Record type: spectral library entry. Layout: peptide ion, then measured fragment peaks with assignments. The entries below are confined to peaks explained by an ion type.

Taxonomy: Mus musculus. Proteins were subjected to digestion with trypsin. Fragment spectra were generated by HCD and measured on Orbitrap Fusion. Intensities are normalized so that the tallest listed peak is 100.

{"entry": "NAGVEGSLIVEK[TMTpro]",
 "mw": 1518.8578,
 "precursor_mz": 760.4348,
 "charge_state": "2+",
 "x": [158.093, 186.088, 243.110, 305.217, 314.184, 342.179, 451.324, 562.356, 580.367, 679.436, 792.521, 905.605, 992.632, 1049.659, 1178.703],
 "h": [12, 58, 49, 22, 11, 12, 100, 10, 84, 86, 51, 26, 12, 23, 19],
 "ion": ["a(2)", "b(2)", "b(3)", "tag ion", "a(4)", "b(4)", "y(1)", "y(2)-H2O", "y(2)", "y(3)", "y(4)", "y(5)", "y(6)", "y(7)", "y(8)"]}
Chance of being right: 99%

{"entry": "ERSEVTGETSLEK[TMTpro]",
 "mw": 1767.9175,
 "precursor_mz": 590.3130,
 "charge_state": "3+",
 "x": [102.055, 187.072, 451.322, 502.230, 562.355, 580.365, 601.293, 693.448, 702.344, 759.364, 888.409, 971.455, 1048.489, 1058.477, 1076.483, 1301.589],
 "h": [15, 15, 95, 20, 28, 100, 19, 34, 33, 26, 69, 23, 21, 47, 32, 18],
 "ion": ["a(1)", "internal GE", "y(1)", "b(4)", "y(2)-H2O", "y(2)", "b(5)", "y(3)", "b(6)", "b(7)", "b(8)", "b(9)-H2O", "a(10)", "b(10)-H2O", "b(10)", "b(12)-NH3"]}
Chance of being right: 99%